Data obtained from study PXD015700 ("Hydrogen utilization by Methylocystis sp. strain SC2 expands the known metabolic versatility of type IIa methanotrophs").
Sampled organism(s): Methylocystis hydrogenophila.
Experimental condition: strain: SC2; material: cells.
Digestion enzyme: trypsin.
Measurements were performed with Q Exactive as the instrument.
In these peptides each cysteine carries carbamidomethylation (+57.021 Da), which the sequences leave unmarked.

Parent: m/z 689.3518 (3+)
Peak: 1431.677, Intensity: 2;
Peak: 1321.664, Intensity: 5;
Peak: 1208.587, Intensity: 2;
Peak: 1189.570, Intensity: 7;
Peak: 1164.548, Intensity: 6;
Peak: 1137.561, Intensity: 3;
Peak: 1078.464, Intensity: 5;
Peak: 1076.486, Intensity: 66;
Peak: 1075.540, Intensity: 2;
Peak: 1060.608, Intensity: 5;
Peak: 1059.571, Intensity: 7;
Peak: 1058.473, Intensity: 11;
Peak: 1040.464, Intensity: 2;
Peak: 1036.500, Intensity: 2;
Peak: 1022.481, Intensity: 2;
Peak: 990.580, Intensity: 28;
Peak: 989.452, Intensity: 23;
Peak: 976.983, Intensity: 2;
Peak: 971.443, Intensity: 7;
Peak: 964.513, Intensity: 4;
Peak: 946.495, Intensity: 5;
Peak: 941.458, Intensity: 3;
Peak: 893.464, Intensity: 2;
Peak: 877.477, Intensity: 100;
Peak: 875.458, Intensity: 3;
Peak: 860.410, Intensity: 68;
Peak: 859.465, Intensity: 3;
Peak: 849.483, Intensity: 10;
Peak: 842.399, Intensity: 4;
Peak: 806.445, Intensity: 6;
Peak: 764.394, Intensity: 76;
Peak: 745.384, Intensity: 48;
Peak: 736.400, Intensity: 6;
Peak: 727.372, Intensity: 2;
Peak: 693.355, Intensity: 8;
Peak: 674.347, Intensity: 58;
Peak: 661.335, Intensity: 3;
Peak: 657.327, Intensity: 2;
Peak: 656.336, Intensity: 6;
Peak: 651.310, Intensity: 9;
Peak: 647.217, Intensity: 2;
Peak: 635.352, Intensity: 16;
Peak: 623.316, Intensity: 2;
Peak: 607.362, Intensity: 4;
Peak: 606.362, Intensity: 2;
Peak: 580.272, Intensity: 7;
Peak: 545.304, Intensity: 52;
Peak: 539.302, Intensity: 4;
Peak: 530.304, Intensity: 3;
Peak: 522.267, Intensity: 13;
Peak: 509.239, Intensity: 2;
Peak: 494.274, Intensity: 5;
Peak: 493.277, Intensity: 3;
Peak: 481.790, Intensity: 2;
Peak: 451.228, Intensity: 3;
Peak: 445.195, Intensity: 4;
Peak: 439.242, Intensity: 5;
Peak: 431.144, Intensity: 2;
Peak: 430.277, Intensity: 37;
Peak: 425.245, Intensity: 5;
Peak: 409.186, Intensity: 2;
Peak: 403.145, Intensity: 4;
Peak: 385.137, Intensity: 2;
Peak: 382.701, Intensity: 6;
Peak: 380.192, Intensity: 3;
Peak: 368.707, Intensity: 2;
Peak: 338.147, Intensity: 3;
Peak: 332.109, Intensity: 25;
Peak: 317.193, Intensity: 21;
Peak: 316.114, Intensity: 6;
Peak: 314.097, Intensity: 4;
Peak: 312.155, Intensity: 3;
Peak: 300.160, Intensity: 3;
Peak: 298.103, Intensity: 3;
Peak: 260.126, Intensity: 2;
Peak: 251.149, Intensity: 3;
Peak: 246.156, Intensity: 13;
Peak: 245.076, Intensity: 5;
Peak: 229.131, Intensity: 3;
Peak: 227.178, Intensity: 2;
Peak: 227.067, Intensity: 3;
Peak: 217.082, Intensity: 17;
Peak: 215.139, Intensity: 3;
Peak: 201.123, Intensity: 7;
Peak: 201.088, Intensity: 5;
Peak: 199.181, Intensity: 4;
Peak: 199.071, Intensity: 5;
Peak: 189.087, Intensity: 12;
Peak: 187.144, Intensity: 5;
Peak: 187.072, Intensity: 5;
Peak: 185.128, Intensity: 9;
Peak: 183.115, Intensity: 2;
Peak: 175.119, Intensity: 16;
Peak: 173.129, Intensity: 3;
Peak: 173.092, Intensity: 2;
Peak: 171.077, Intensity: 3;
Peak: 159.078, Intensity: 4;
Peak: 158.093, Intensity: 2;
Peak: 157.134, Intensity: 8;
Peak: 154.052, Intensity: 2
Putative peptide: IAAEHLEIISEDAEDLAAR, secure
Mods: none
Molecular formula: C88H144N24O33
Calculated monoisotopic mass: 2065.0328 Da
Error: +0.4 ppm
Explained intensity: 84%
Bond coverage: 16 of 18
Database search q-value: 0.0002
Protein match: Histidinol dehydrogenase (hisD, A0ABX6ELJ6)
Neutral mass: 2065.034 Da
Order not fixed by the main ion series: A3-H5
Peak annotations: y1 = 175.119 | y2 = 246.156 | y3 = 317.193 | y4 = 430.277 | y5 = 545.304 | y6 = 674.347 | y7 = 745.384 | y8 = 860.410 | y9 = 989.452 | y10 = 1076.486 | y11 = 1189.570 | y17^2 = 941.458 | y18^2 = 976.983 | b2 = 185.128 | b5 = 522.267 | b6 = 635.352 | b7 = 764.394 | b7^2 = 382.701 | b8 = 877.477 | b8^2 = 439.242 | b10^2 = 539.302 | b12 = 1321.664 | b12^2 = 661.335 | y1-NH3 = 158.093 | y2-NH3 = 229.131 | y6-H2O = 656.336 | y6-NH3 = 657.327 | y7-H2O = 727.372 | y8-H2O = 842.399 | y9-H2O = 971.443 | y10-H2O = 1058.473 | b8-H2O = 859.465 | a2 = 157.134 | a5 = 494.274 | a7 = 736.400 | a8 = 849.483 | internal-DA-CO = 159.078 | internal-AE-CO = 173.092 | internal-IS-CO = 173.129 | internal-DA = 187.072 | internal-SE-CO = 189.087 | internal-SE-H2O = 199.071 | internal-AE = 201.088 | internal-IS = 201.123 | internal-SE = 217.082 | internal-ED-H2O = 227.067 | internal-ED = 245.076 | internal-HL = 251.149 | internal-EDA-H2O = 298.103 | internal-SED-H2O = 314.097 | internal-EDA = 316.114 | internal-SED = 332.109 | internal-AEH = 338.147 | internal-EHL = 380.192 | internal-SEDA = 403.145 | internal-AAEH = 409.186 | internal-DAED = 431.144 | internal-ISED = 445.195 | internal-AEHL = 451.228 | internal-HLEI = 493.277 | internal-EHLE = 509.239